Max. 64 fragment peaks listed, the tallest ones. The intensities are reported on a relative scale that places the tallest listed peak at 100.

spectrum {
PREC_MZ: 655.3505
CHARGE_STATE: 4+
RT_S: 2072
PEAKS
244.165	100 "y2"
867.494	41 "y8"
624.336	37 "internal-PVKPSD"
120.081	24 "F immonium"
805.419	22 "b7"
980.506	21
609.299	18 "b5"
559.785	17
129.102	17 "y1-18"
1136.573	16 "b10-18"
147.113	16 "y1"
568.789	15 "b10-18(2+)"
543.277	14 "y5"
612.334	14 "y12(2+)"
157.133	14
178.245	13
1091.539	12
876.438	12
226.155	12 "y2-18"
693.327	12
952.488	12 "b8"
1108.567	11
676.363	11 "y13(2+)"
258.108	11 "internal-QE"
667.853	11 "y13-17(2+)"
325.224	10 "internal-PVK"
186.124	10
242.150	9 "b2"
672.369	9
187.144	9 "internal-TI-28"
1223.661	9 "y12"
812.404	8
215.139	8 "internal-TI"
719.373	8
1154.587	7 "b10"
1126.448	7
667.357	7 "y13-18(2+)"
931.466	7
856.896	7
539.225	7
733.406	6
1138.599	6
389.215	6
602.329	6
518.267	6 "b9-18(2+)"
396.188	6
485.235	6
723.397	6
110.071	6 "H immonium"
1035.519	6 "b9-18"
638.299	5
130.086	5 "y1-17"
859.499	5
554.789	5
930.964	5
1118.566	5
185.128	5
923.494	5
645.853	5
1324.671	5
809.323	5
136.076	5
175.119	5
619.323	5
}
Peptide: LQEHTPVFTTIQGAEVPVKPSDPK (confidence 0.90)
Formula: C118H188N30O37
Calculated mass: 2617.3752 Da
Mass error: -0.9 ppm
Intensity explained: 63%
Bonds covered: 11 of 23
Observed mass: 2617.373 Da
Residues the ladder does not order: L1-Q2, E3-T5, P6-V7, G13-V16, P17-K19, P20-D22

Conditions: Species of origin: Prevotella intermedia ATCC 25611 = DSM 20706. Sample details: strain: ATCC 25611. Proteins were subjected to digestion with trypsin. For these measurements the instrument was Orbitrap Fusion Lumos.